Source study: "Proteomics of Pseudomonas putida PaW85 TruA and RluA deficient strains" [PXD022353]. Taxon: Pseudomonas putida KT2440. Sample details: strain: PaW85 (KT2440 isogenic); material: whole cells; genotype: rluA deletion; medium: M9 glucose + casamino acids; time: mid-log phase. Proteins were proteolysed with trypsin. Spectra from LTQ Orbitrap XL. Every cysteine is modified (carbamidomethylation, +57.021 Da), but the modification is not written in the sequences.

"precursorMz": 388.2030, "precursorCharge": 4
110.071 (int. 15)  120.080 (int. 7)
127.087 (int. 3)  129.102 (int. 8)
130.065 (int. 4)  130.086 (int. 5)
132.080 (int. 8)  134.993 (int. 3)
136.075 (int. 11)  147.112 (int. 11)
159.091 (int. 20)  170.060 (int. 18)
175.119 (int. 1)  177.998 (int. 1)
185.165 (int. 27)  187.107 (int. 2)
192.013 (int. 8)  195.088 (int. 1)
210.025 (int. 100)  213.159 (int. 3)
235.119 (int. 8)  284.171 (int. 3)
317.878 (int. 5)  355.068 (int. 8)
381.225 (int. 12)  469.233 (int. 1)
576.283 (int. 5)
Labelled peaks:
147.112  y1
284.171  y2
381.225  y3
469.233  y8++
576.283  y10++
213.159  b2
129.102  y1-H2O
130.086  y1-NH3
185.165  a2
110.071  H immonium
136.075  Y immonium
159.091  W immonium
Match: LVWDVGHQAYPHK - 99%
Mass error: -0.5 ppm
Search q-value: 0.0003
Organism: Pseudomonas putida
Measured neutral mass: 1548.783 Da
Stretches of unproven order: L1-V2, D4-V5, G6-Y10